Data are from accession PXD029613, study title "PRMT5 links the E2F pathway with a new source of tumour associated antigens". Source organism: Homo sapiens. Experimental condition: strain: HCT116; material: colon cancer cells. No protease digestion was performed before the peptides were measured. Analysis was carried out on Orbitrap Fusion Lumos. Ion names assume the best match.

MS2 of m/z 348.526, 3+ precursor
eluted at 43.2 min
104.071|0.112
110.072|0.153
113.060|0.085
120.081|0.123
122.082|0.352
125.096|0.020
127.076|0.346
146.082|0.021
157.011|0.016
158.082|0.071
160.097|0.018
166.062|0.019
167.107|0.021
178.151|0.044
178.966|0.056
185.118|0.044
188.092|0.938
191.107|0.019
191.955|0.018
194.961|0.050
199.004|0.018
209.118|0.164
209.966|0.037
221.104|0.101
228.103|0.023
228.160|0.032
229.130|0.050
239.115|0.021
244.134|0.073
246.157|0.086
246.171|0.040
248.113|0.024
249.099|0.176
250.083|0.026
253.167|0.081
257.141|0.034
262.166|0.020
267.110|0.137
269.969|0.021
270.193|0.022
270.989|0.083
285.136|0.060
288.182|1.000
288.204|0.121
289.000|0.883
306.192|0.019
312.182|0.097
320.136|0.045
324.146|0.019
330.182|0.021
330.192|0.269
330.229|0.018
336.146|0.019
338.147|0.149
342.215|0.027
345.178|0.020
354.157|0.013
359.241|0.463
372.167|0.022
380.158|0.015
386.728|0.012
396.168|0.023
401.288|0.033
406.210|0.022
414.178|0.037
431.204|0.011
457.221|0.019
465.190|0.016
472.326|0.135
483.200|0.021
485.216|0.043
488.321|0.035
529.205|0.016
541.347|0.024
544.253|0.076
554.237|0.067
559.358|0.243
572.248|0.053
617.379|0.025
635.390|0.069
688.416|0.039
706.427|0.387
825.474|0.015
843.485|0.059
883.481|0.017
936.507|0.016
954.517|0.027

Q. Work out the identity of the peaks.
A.
ion	m/z
y2 +RA	246.157
y3 +I	359.241
y4 +I	472.326
y5 +S	559.358
y6 +F	706.427
y7 +H	843.485
b3 +AEH	338.147
b4 +F	485.216
b5 +S	572.248
b8 +IIR	954.517
y2-NH3	229.130
y3-NH3	342.215
y5-H2O	541.347
y6-H2O	688.416
y7-H2O	825.474
b3-H2O	320.136
b5-H2O	554.237
b8-H2O	936.507
a4	457.221
a5	544.253
int. HFS-H2O	354.157
int. HFS	372.167
int. EHF-H2O	396.168
int. EHF	414.178
immonium H	110.072
immonium F	120.081

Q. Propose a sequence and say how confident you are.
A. AEHFSIIRA (0.99)

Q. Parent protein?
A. RNA-binding protein MEX3D (MEX3D, Q86XN8), residues 244 to 252.

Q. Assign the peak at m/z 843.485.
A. The m/z 843.485 peak is y7, meaning the last 7 residues (HFSIIRA), charge 1+.

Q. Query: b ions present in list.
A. b3, b4, b5 and b8.

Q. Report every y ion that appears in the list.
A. y2, y3, y4, y5, y6 and y7.